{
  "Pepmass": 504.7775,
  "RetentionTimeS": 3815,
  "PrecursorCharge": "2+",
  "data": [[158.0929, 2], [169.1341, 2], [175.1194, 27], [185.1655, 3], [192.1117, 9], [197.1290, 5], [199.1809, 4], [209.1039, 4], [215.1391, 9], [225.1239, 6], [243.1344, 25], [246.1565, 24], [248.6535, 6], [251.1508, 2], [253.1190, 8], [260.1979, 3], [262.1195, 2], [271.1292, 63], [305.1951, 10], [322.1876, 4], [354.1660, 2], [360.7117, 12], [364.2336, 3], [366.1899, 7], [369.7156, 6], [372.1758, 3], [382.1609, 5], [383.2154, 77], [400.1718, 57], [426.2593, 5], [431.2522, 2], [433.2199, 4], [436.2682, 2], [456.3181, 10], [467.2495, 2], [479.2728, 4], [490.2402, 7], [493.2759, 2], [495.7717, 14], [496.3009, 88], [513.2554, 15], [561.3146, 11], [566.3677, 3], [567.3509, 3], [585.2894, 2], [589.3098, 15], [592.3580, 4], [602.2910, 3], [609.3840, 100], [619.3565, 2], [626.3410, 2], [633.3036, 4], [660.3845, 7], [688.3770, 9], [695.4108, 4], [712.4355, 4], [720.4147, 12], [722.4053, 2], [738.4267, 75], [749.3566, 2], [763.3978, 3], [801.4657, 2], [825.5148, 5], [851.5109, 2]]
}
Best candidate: [+27.9949]-ELELIHAR [strong]
Precursor error: +0.4 ppm | Share of listed intensity explained: 82% | Cleavages seen: 7 of 7 | Measured neutral mass: 1007.540 Da
Marked peaks: 158.0929 -> y1-NH3, 175.1194 -> y1, 209.1039 -> int. HA, 243.1344 -> a2, 246.1565 -> y2, 248.6535 -> y4 2+, 251.1508 -> int. IH, 253.1190 -> b2-H2O, 271.1292 -> b2, 305.1951 -> y5 2+, 322.1876 -> int. IHA, 360.7117 -> y6-H2O 2+, 364.2336 -> int. LIH, 366.1899 -> y3-NH3, 369.7156 -> y6 2+, 372.1758 -> a3, 382.1609 -> b3-H2O, 383.2154 -> y3, 400.1718 -> b3, 426.2593 -> y7 2+, 479.2728 -> y4-NH3, 493.2759 -> int. ELIH, 495.7717 -> prec-H2O 2+, 496.3009 -> y4, 513.2554 -> b4, 592.3580 -> y5-NH3, 609.3840 -> y5, 626.3410 -> b5, 720.4147 -> y6-H2O, 738.4267 -> y6, 763.3978 -> b6, 851.5109 -> y7

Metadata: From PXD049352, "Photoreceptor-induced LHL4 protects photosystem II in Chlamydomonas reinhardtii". The origin of the sample is Chlamydomonas reinhardtii. The peptides come from proteins digested with trypsin. These spectra were measured on Orbitrap Exploris 480.